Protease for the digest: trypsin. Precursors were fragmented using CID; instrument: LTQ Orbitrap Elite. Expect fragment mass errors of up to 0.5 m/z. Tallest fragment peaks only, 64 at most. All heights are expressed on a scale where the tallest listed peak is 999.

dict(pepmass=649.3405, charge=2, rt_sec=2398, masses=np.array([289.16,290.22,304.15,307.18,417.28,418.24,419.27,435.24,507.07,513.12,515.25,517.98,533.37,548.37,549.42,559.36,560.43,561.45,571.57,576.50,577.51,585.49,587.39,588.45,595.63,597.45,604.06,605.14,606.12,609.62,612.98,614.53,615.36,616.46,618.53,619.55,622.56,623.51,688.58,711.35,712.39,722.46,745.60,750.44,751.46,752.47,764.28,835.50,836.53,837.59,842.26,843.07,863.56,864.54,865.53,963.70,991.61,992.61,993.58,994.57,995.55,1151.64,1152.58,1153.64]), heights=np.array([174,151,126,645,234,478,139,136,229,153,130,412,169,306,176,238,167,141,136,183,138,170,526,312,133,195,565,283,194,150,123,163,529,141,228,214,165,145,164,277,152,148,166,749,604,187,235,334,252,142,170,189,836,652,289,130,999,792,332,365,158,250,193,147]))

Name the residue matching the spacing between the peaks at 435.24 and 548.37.
Measured gap 113.13 versus residue mass 113.08: a match to leucine or isoleucine (L/I).

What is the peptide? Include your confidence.
RFPSVYLQC[Carbamidomethyl]K
Probability correct: 0.99

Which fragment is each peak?
307.18: y2 +C[Carbamidomethyl]K | 435.24: y3 +Q | 548.37: y4 +L | 711.35: y5 +Y | 994.57: y8 +PSV | 571.57: y9^2 +F | 304.15: b2 +RF | 587.39: b5 +PSV | 750.44: b6 +Y | 863.56: b7 +L | 991.61: b8 +Q | 1151.64: b9 +C[Carbamidomethyl] | 289.16: y2-H2O | 417.28: y3-H2O | 418.24: y3-NH3 | 559.36: a5 | 722.46: a6 | 419.27: y3-NH3 isotope | 712.39: y5 isotope | 992.61: b8 isotope | 995.55: y8 isotope | 1152.58: b9 isotope

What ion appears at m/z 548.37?
The identity of the m/z 548.37 peak is y4: the last 4 residues (LQCK), charge 1+.

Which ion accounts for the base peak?
The peak at m/z 991.61 is assigned to b8, which represents the first 8 residues (RFPSVYLQ), charge 1+.

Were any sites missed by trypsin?
1, namely after R1.